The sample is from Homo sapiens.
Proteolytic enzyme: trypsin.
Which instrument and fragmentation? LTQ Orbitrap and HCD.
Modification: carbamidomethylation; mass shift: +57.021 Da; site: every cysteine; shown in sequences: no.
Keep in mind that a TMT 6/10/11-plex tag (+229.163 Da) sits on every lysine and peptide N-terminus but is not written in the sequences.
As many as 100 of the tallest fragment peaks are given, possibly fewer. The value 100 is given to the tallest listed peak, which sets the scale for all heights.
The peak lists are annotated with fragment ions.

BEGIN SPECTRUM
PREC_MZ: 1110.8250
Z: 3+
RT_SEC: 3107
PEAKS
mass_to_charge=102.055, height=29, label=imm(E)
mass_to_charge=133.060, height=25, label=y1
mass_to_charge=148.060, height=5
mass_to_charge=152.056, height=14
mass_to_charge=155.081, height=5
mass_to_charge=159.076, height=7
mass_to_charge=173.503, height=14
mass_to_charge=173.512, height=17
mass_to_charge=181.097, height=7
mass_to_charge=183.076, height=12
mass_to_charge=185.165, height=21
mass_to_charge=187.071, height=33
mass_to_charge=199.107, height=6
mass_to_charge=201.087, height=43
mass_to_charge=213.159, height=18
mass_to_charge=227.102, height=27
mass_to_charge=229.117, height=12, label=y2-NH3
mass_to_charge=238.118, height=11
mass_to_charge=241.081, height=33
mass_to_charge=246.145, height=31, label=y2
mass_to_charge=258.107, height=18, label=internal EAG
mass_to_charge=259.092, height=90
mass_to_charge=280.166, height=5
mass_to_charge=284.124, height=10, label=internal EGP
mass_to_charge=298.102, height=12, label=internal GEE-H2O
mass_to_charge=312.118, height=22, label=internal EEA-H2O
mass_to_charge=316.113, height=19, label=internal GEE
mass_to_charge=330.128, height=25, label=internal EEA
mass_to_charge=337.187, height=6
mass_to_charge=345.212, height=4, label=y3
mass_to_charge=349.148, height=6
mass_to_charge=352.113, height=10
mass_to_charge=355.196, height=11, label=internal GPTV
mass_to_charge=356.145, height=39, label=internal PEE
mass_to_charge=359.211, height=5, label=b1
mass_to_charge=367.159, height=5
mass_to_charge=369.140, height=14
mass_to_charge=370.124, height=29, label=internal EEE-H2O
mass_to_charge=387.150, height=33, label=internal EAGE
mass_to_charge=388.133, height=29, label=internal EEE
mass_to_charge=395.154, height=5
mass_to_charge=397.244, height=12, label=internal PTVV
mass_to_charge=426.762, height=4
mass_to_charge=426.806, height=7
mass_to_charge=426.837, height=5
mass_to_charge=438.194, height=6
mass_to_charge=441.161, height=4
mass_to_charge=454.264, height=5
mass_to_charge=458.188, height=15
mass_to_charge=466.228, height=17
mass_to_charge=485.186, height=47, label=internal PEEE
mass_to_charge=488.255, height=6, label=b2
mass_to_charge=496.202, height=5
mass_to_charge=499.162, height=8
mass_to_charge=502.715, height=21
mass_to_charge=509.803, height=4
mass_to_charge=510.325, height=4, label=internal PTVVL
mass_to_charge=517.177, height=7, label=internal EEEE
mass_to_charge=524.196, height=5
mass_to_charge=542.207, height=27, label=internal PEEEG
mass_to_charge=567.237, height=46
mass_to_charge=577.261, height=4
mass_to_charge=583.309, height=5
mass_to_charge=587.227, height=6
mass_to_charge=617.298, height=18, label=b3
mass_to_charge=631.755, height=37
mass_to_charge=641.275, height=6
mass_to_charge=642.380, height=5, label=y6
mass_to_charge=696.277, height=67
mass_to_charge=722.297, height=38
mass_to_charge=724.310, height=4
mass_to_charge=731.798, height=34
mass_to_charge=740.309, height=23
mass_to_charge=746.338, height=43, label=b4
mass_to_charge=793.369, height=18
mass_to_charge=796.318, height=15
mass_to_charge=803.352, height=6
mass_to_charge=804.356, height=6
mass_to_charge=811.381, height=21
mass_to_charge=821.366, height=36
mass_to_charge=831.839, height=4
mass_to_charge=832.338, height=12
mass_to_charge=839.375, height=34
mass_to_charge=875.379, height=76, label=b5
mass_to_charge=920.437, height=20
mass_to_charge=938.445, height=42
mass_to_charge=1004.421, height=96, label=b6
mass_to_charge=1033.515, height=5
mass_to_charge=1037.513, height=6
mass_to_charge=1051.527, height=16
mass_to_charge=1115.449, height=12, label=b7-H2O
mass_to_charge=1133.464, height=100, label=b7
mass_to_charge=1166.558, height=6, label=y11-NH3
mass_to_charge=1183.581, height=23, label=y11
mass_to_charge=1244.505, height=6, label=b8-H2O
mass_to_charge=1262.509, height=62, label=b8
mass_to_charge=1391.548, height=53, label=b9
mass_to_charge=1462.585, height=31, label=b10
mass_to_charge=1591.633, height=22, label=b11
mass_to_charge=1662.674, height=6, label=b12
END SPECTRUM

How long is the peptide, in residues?
Number of residues: 28.

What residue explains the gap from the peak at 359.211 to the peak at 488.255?
Taking the difference yields 129.044, in agreement with glutamate (E), residue mass 129.043.

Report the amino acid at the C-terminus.
N, asparagine.

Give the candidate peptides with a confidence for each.
EEEEEEEEEAEAGEEAVPEEEGPTVVLN
Posterior probability: 99%
Not ruled out: n/a

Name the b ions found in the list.
b1, b2, b3, b4, b5, b6, b7, b8, b9, b10, b11 and b12.

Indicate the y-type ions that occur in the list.
y1, y2, y3, y6 and y11.

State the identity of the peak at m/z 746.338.
At m/z 746.338: b4, corresponding to the first 4 residues (EEEE), charge 1+.

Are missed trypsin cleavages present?
Count: 0.